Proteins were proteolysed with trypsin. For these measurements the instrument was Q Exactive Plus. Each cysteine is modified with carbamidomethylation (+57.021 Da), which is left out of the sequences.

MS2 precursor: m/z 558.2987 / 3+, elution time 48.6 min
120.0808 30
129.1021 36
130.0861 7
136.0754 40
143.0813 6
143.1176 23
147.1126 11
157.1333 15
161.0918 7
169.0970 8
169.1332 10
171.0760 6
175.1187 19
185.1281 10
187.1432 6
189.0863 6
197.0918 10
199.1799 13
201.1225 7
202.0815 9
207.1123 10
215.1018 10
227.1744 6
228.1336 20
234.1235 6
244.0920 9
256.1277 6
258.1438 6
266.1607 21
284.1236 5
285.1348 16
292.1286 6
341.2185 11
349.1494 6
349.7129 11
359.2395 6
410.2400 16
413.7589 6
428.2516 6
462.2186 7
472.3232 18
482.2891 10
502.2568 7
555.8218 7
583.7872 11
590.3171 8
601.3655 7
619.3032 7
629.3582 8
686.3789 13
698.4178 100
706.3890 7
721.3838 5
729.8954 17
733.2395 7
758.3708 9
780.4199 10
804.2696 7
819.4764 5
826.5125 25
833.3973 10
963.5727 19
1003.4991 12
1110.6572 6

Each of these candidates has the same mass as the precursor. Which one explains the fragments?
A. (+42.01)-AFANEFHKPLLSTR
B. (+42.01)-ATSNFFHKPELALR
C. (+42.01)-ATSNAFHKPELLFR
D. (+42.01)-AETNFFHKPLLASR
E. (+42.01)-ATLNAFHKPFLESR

Answer: B
Tally of matched b and y ions: 2 for A, 16 for B, 6 for C, 2 for D and 4 for E.

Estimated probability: 99%
Matched peaks: 175.1187 y1 +R | 359.2395 y3 +AL | 472.3232 y4 +L | 601.3655 y5 +E | 698.4178 y6 +P | 349.7129 y6 2+ | 826.5125 y7 +K | 413.7589 y7 2+ | 963.5727 y8 +H | 482.2891 y8 2+ | 555.8218 y9 2+ +F | 629.3582 y10 2+ +F | 686.3789 y11 2+ +N | 729.8954 y12 2+ +S | 780.4199 y13 2+ +T | 215.1018 b2 +(+42.01)-AT | 721.3838 y12-NH3 2+ | 197.0918 b2-H2O | 284.1236 b3-H2O | 157.1333 int(LA-CO) | 161.0918 int(TS-CO) | 171.0760 int(TS-H2O) | 185.1281 int(LA) | 189.0863 int(TS) | 202.0815 int(SN) | 266.1607 int(HK) | 285.1348 int(FH) | 349.1494 int(SNF) | 120.0808 F immonium